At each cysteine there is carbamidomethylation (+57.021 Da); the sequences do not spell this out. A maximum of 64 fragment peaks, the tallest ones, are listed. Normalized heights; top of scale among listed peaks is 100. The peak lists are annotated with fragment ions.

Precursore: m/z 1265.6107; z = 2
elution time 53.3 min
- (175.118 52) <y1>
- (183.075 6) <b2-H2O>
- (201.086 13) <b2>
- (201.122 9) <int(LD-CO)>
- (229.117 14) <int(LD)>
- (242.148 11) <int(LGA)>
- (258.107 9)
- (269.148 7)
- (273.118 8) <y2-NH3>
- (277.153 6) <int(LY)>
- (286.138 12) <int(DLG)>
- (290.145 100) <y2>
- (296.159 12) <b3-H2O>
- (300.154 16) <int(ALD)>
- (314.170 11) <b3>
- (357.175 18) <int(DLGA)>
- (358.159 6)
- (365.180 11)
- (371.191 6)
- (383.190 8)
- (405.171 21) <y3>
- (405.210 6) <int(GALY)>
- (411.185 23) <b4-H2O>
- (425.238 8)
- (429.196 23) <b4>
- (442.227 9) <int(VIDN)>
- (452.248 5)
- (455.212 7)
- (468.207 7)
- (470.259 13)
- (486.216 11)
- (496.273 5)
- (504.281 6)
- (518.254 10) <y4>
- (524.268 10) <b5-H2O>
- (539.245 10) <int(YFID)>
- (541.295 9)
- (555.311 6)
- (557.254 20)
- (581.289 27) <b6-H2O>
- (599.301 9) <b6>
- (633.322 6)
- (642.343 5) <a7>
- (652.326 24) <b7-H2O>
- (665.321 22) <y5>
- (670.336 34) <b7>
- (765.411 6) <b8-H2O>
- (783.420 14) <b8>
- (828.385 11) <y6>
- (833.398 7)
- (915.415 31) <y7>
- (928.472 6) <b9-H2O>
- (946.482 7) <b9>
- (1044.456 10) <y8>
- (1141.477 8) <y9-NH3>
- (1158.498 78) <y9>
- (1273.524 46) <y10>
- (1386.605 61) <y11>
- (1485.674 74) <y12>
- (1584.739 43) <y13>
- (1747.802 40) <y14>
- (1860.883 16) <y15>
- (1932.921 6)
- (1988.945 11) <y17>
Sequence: EALDLGALYVVIDNESYFIDDR - very strong, 99%
Mods: none
Theoretical neutral mass: 2529.2275 Da
Intensity explained: 86%
Bond coverage: 20 of 21
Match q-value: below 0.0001
Protein: UDP-N-acetylmuramoyl-tripeptide--D-alanyl-D-alanine ligase (murF, A5FJN0)
Position in protein: 45-66
Organism: Flavobacterium johnsoniae
Order taken from the database: E1-A2

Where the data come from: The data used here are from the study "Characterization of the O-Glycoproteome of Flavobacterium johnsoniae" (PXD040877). Source species: Flavobacterium johnsoniae UW101. Recorded for this sample: strain: UW101; material: soluble fraction; extract: SDS-PAGE gel bands, trypsin digest. The digestion used trypsin. Acquisition was done on Orbitrap Fusion Lumos.